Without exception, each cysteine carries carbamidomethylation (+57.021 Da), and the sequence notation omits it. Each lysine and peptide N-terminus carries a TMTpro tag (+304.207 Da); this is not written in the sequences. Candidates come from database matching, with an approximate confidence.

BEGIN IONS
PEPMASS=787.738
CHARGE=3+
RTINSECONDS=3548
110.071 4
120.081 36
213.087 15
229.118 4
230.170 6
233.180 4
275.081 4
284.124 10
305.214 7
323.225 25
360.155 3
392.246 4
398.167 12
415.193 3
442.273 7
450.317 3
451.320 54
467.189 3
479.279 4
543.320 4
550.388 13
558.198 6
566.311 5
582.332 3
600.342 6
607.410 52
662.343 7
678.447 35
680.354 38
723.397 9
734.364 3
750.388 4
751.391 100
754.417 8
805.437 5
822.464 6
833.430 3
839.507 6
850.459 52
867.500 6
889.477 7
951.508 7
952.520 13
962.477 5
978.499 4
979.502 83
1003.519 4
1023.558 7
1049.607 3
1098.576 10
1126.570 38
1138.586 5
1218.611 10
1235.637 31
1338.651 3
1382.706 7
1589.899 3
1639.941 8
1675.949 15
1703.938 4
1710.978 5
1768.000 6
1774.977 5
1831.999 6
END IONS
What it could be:
1) SSSNAVEFPDANCAGVK | near certain
Monoisotopic mass: 2360.1928 Da
Explained intensity: 81%
Backbone bonds with an ion: 15 of 16
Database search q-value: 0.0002
Residues whose order the peaks leave open: N12-C13
Matched peaks: F immonium at 120.08, internal PD at 213.09, internal VE at 229.12, internal NC at 275.08, internal PDA at 284.12, intact tag at 305.21, internal FPD at 360.16, b1 at 392.25, internal PDAN at 398.17, y1 at 451.32, b2 at 479.28, y2 at 550.39, internal PDANC at 558.20, b3 at 566.31, y3 at 607.41, b4-H2O at 662.34, y4 at 678.45, b4 at 680.35, a5 at 723.40, b5-NH3 at 734.36, b5 at 751.39, a6 at 822.46, b6-NH3 at 833.43, b6 at 850.46, a7 at 951.51, y6 at 952.52, b7-NH3 at 962.48, b7 at 979.50, y7 at 1023.56, a8 at 1098.58, b8 at 1126.57, y8 at 1138.59, y9-NH3 at 1218.61, y9 at 1235.64, b10 at 1338.65, y10 at 1382.71

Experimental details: organism=Rattus norvegicus. Conditions of this sample: material: hippocampus; time: aged (70 weeks old at start); tmt mix: ethanol gavage and water gavage rats; fraction: 21. The digest was prepared with trypsin. Instrument used: Q Exactive HF.